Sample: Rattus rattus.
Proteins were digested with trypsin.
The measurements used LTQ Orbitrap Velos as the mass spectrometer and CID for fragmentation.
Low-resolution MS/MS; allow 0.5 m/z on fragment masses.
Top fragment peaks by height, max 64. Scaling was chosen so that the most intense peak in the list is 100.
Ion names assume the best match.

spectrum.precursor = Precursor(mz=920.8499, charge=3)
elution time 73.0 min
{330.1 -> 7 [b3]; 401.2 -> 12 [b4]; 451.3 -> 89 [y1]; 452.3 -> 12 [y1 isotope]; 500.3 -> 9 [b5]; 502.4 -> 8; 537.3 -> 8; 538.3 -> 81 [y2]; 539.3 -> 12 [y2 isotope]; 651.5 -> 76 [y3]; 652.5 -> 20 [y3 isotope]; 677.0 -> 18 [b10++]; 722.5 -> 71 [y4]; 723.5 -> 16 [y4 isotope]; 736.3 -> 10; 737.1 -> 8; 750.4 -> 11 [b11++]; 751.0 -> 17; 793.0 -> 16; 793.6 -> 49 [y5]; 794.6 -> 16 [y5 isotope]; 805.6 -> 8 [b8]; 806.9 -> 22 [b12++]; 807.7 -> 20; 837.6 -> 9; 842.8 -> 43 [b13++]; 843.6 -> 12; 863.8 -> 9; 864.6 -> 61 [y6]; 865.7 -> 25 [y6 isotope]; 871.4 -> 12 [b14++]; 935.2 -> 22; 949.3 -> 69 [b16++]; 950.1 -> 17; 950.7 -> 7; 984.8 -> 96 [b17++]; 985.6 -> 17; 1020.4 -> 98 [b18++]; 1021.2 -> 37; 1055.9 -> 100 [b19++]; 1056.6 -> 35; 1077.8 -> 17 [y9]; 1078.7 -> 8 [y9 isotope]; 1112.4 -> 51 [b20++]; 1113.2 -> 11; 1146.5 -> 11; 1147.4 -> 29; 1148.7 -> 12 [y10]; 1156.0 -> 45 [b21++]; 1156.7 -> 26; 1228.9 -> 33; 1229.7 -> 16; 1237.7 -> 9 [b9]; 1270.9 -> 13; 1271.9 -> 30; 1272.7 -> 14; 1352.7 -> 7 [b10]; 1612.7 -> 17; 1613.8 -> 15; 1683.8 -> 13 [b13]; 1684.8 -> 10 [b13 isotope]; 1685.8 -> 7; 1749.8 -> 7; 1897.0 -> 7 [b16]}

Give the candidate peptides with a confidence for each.
[Acetyl]-TDAAVSFAK[iTRAQ8plex]DFLAGGVAAAISK[iTRAQ8plex] 99%